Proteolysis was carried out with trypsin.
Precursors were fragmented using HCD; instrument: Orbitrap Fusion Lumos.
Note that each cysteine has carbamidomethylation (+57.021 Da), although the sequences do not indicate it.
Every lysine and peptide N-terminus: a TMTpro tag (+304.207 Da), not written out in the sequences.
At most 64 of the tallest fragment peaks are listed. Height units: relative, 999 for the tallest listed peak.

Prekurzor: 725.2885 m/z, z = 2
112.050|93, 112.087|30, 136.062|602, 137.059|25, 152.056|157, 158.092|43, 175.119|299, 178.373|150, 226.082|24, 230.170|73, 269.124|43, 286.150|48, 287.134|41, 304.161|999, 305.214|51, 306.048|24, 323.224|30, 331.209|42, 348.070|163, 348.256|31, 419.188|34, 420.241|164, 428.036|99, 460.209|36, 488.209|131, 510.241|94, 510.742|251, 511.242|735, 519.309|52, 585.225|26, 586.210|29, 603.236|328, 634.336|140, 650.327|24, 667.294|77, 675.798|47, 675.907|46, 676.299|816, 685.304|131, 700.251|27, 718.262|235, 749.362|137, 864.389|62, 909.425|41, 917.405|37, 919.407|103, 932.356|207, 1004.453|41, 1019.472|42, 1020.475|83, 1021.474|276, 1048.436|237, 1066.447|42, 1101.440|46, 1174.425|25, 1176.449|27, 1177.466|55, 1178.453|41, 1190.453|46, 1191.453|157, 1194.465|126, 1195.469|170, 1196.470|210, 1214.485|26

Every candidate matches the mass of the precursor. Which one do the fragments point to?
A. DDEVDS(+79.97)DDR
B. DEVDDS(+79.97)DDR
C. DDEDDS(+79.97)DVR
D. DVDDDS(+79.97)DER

Selected: D, DVDDDS(+79.97)DER. Match counts for b and y ions: 2 for A, 2 for B, 2 for C and 8 for D.

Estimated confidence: 99%
Ion assignments: 112.087 -> imm R-NH3, 158.092 -> y1-NH3+, 175.119 -> y1+, 286.150 -> y2-H2O+, 287.134 -> y2-NH3+, 304.161 -> y2+, 305.214 -> whole tag, 419.188 -> y3+, 420.241 -> b1+, 488.209 -> y4-H3PO4+, 519.309 -> b2+, 603.236 -> y5-H3PO4+, 634.336 -> b3+, 676.299 -> precursor-H3PO4++, 718.262 -> y6-H3PO4+, 749.362 -> b4+, 864.389 -> b5+, 932.356 -> y8-H3PO4+, 1048.436 -> b7-H3PO4+